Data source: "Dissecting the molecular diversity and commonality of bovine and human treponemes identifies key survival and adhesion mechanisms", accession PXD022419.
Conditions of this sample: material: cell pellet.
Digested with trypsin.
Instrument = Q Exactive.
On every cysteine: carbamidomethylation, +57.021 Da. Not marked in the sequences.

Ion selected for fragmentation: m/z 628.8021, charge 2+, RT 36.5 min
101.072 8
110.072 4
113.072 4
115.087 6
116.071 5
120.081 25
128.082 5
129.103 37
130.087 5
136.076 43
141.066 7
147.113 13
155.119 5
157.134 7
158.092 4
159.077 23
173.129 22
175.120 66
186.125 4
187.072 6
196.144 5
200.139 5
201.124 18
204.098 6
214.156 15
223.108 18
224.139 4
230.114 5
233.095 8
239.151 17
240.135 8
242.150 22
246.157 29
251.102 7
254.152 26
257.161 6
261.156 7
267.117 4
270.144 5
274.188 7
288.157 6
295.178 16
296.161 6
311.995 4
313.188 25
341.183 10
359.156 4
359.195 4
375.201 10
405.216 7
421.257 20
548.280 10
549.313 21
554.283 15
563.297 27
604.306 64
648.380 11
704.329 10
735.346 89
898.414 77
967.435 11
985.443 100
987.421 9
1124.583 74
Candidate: ASLSYMTQEAR
Est. probability: 0.99
Modifications: none
Formula: C52H85N15O19S
Cleavages seen: 8 of 10
Order taken from the database: A1-S2, T7-Q8
Identified fragments:
imm. Q	101.072
imm. Y	136.076
b2-18	141.066
y1-17	158.092
b2	159.077
int SL-28	173.129
y1	175.120
int SL	201.124
int SY-28	223.108
int TQ	230.114
int MT	233.095
y2	246.157
int SY	251.102
b3-18	254.152
int SLS-18	270.144
int SLS	288.157
b4-18	341.183
int TQE	359.156
b4	359.195
y3	375.201
y5	604.306
y6	735.346
y7	898.414
y8-18	967.435
y8	985.443